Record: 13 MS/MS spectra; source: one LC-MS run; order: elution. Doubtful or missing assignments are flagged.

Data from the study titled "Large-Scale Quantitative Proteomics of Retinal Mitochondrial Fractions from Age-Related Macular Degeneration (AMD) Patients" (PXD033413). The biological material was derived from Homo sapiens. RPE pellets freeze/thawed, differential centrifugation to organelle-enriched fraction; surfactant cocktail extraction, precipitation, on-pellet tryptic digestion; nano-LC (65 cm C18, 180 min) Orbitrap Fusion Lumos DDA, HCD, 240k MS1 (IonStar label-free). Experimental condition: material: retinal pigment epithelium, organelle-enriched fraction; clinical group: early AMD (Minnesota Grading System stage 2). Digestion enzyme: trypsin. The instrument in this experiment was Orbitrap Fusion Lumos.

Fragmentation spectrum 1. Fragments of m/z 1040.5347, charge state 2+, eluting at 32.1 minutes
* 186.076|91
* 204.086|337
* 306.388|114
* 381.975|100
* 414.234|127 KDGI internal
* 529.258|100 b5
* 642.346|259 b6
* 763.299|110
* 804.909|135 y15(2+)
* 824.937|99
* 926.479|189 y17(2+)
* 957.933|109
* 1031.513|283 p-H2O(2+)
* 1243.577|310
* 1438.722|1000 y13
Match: LDKDGIPVSSEAERHELGK - 60%; something unlisted - 40%

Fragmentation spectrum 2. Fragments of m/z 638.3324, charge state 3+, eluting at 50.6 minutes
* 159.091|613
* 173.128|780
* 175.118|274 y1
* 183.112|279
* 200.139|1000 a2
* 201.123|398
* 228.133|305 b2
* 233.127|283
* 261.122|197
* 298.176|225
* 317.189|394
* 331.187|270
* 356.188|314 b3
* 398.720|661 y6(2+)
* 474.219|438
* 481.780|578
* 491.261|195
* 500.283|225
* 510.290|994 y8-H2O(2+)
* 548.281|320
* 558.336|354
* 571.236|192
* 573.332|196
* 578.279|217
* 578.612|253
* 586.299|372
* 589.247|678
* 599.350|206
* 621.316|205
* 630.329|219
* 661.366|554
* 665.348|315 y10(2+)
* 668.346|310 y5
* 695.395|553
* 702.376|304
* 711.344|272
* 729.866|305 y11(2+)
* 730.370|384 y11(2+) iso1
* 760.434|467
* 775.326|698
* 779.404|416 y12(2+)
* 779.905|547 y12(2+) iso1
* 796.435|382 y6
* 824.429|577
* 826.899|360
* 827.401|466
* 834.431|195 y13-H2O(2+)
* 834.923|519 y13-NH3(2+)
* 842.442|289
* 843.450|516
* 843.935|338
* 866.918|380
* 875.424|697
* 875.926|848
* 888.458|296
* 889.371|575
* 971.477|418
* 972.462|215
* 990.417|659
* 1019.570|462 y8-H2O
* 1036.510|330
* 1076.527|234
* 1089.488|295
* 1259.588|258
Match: NLQVEYEQLKDQHLR - 99%
Mods: none | Theoretical neutral mass: 1911.9803 Da | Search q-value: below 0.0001 | From protein: Utrophin (UTRN, P46939) | Species: Homo sapiens
Further peaks fit a co-eluting peptide: LSSTWEGIQAGK, 2+, precursor 638.83. Ions: b2 201.123 | y6 573.332 | y7 702.376 | y8 888.458 | y10 1076.527

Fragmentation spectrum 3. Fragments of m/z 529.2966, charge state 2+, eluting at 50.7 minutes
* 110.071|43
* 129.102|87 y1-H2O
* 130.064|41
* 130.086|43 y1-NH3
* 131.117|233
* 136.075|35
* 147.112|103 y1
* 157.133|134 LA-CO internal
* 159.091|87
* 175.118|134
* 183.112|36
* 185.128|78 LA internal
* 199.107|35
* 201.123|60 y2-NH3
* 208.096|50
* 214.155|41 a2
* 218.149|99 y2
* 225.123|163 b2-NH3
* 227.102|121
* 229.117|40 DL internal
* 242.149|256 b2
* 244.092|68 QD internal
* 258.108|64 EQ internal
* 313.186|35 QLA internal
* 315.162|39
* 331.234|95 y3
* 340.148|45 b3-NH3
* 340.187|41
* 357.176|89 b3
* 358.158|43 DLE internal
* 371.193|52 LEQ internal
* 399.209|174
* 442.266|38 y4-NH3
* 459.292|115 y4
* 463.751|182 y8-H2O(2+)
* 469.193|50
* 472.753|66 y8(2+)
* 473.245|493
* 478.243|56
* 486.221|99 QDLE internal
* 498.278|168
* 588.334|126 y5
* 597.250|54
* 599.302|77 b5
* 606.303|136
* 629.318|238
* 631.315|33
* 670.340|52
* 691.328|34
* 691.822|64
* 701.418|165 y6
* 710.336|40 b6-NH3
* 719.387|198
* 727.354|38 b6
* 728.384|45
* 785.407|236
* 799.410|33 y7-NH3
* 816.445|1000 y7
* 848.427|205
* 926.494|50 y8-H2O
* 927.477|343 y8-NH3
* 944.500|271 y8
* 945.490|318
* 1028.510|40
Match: IQDLEQLAK - 99%
Mods: none | Theoretical neutral mass: 1056.5815 Da | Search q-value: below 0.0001 | From protein: Vesicle transport protein SEC20 (BNIP1, Q12981) | Species: Homo sapiens

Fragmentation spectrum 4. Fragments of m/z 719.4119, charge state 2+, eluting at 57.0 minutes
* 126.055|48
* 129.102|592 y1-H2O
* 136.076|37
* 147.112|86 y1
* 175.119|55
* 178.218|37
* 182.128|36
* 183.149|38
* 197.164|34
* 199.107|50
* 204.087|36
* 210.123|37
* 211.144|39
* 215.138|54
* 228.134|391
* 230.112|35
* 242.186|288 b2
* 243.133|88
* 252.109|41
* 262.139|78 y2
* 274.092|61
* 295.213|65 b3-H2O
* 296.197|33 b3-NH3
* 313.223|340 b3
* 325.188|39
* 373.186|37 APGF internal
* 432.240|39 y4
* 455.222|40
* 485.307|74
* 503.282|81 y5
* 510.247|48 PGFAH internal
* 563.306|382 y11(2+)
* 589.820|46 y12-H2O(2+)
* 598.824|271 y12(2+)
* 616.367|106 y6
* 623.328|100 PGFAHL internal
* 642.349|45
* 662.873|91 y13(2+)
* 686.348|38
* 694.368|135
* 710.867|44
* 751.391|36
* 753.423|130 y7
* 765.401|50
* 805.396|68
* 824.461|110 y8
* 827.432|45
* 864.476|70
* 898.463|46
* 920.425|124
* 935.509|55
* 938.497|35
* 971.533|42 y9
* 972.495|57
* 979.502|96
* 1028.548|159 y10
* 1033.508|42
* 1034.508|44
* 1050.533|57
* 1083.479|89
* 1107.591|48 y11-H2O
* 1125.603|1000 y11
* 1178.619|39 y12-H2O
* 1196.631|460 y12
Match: IKAPGFAHLAGLDK - 99%
Mods: none | Theoretical neutral mass: 1436.8140 Da | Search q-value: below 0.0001 | From protein: NADH dehydrogenase [ubiquinone] iron-sulfur protein 2, mitochondrial (NDUFS2, O75306) | Species: Homo sapiens

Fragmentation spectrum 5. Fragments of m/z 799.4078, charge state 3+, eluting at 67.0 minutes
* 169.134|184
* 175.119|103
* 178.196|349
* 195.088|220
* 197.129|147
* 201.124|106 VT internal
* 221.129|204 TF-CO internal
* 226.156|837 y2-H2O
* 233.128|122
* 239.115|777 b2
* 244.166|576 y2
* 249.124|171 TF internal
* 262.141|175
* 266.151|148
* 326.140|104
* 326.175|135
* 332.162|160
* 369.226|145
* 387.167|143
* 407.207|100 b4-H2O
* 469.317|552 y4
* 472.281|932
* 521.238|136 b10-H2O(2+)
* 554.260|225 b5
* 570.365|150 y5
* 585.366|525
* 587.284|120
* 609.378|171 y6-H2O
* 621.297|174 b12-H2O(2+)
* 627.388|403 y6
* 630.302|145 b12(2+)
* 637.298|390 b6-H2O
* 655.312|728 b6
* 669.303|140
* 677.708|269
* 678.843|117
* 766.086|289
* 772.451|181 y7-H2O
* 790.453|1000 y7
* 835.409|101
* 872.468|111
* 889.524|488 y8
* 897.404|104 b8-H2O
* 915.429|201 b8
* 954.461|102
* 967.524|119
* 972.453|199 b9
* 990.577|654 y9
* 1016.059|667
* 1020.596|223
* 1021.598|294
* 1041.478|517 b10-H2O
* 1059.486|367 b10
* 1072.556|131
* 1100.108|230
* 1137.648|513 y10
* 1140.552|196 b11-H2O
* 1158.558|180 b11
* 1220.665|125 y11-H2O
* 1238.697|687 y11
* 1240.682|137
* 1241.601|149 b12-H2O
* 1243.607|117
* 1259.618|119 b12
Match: THSVETPYGSVTFTVYGTPKPK - 99%
Mods: none | Theoretical neutral mass: 2395.2060 Da | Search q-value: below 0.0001 | From protein: Protein NDRG2 (NDRG2, Q9UN36) | Species: Homo sapiens

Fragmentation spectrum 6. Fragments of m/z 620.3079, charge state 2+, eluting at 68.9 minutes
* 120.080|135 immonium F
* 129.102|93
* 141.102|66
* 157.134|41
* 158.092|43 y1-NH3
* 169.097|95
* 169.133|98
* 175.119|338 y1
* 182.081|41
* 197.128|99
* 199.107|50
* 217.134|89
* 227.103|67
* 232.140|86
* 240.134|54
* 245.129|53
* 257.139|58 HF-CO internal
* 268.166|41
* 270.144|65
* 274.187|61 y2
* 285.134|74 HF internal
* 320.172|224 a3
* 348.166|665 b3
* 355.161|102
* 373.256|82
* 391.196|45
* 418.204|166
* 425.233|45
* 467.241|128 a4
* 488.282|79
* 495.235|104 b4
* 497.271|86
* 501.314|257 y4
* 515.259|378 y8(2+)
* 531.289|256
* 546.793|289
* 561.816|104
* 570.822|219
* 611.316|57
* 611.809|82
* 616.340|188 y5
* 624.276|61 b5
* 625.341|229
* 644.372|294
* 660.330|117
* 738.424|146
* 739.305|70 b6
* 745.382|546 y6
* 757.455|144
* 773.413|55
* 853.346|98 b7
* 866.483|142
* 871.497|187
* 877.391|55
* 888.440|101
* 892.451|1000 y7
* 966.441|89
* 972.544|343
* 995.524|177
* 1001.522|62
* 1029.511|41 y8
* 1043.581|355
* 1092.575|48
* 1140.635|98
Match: (pyro)-QVHFEDNLVR - 99%
Mods: cyclisation to pyroglutamate on the N-terminus | Theoretical neutral mass: 1238.6044 Da | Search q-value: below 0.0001 | From protein: Transmembrane protein 72 (TMEM72, A0PK05) | Species: Homo sapiens
Further peaks fit a co-eluting peptide: VPATNLILGEGR, 2+, precursor 620.35. Ions: b2 197.128 | y2 232.140 | b3 268.166 | y4 418.204 | y5 531.289 | y6 644.372 | y7 757.455 | y8 871.497 | y9 972.544 | y10 1043.581 | y11 1140.635

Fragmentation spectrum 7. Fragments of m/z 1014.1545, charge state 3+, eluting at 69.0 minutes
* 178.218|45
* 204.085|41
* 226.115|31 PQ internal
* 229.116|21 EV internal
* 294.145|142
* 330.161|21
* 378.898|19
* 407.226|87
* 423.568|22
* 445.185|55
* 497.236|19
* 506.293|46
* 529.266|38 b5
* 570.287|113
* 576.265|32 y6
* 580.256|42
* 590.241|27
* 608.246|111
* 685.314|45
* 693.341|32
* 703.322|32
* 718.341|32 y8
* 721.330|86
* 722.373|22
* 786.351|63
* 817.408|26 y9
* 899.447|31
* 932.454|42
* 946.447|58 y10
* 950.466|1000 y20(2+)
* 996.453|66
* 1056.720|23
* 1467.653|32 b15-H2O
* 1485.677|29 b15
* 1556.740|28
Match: RVSGEPQQSGDGSLSPQAEAIEVAAGESAGR - 60%; something unlisted - 40%

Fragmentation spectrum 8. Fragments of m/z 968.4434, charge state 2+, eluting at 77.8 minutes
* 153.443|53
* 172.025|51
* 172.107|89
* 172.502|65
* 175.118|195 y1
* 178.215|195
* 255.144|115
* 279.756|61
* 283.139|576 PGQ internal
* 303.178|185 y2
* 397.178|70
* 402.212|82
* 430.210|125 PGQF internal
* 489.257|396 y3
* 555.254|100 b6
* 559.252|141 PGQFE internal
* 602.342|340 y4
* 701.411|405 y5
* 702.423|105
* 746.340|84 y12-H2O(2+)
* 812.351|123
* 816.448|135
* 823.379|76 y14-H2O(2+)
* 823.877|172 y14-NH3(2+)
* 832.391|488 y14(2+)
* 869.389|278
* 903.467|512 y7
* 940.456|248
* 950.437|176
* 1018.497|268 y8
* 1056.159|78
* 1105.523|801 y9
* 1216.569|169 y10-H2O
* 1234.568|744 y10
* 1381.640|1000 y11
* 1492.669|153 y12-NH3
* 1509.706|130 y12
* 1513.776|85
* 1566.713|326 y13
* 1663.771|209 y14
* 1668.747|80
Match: ASNPGQFESDSDVLWQR - 99%
Mods: none | Theoretical neutral mass: 1934.8759 Da | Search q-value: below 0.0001 | From protein: Myelin regulatory factor (MYRF, Q9Y2G1) | Species: Homo sapiens

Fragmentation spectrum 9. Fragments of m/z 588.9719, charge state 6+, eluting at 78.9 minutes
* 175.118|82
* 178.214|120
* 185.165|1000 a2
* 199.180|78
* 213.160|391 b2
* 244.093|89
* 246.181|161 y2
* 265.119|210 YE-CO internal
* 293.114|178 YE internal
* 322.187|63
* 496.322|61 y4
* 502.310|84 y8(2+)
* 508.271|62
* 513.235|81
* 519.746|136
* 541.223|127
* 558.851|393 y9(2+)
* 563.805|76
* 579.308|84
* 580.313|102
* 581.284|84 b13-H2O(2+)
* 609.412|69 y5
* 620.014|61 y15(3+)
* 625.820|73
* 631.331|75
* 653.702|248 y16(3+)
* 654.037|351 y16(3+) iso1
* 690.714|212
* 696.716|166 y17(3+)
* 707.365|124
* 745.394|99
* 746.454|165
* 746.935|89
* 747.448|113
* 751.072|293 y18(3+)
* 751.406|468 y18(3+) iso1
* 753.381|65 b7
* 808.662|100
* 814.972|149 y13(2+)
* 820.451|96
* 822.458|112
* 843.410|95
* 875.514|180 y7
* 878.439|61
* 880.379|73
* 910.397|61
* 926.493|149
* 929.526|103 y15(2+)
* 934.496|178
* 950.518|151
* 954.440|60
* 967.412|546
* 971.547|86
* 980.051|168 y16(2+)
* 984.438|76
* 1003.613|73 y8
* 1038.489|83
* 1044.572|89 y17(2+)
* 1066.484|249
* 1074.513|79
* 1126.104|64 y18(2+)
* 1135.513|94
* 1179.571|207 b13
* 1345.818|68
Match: LVSGMQHPGSAGGVYETTQHFIDIKEHLHIVK - 90%
Mods: none | Theoretical neutral mass: 3527.7984 Da | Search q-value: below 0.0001 | From protein: Protein ERGIC-53 (LMAN1, P49257) | Species: Homo sapiens

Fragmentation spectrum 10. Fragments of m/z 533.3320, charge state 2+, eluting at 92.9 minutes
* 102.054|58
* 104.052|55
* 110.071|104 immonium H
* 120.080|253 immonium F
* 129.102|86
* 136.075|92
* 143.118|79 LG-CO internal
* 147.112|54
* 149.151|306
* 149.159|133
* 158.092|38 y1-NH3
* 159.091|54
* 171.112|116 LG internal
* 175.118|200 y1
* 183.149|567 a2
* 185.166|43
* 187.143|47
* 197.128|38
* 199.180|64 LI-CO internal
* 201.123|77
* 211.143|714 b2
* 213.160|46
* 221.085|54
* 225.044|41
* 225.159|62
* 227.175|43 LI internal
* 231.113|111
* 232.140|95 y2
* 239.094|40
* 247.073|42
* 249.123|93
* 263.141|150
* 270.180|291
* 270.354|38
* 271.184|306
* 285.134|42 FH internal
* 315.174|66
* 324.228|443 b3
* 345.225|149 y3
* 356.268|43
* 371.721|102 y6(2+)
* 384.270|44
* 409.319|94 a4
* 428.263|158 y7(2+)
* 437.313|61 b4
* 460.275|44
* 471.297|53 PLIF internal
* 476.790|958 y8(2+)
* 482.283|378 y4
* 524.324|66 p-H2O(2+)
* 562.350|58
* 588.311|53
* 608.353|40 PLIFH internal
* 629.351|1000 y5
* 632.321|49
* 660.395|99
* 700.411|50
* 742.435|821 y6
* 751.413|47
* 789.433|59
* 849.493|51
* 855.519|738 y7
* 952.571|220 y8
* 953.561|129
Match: LPLIFHLGR - 99%
Mods: none | Theoretical neutral mass: 1064.6495 Da | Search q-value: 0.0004 | From protein: N-acetylgalactosamine-6-sulfatase (GALNS, P34059) | Species: Homo sapiens

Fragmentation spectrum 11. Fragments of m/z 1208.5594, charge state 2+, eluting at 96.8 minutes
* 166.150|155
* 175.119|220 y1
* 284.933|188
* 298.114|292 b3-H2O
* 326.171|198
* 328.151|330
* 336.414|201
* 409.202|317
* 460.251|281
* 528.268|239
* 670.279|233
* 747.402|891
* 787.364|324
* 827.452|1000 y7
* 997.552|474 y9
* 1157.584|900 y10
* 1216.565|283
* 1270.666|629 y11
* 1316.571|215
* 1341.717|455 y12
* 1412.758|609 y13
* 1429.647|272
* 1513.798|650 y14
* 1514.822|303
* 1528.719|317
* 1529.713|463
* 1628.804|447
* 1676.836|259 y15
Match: NNSYTC(cam)YTAAIC(cam)GLPVHATFR - 90%
Mods: carbamidomethylation on C6 and carbamidomethylation on C12 | Theoretical neutral mass: 2415.1100 Da | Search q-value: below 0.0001 | From protein: Sodium-dependent phosphate transporter 2 (SLC20A2, Q08357) | Species: Homo sapiens
Further peaks fit a co-eluting peptide: TPEVTC(cam)VVVDVSHEDPEVQFK, 2+, precursor 1207.58. Ions: b3 328.151 | b5 528.268 | y6 747.402 | b7 787.364 | y12 1429.647 | y13 1528.719

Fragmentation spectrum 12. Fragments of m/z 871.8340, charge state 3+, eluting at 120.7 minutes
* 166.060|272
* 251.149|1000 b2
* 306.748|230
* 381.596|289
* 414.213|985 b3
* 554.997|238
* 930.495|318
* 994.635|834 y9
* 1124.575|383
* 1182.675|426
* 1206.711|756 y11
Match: IHYPLPLPYQGKPDPVVLQGIIR - 60%; something unlisted - 40%

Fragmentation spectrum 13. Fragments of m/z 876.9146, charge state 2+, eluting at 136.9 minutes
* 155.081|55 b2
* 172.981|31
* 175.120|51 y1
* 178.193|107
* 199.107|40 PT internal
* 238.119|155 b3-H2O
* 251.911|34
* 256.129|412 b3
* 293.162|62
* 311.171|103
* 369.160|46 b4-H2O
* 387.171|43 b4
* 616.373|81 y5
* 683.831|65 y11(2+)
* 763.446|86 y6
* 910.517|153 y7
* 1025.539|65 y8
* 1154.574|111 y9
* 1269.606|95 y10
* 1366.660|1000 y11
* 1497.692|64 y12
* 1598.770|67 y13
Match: GPTMPDEDFFSLIQR - 99%
Mods: none | Theoretical neutral mass: 1751.8189 Da | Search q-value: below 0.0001 | From protein: G-protein-signaling modulator 1 (GPSM1, Q86YR5) | Species: Homo sapiens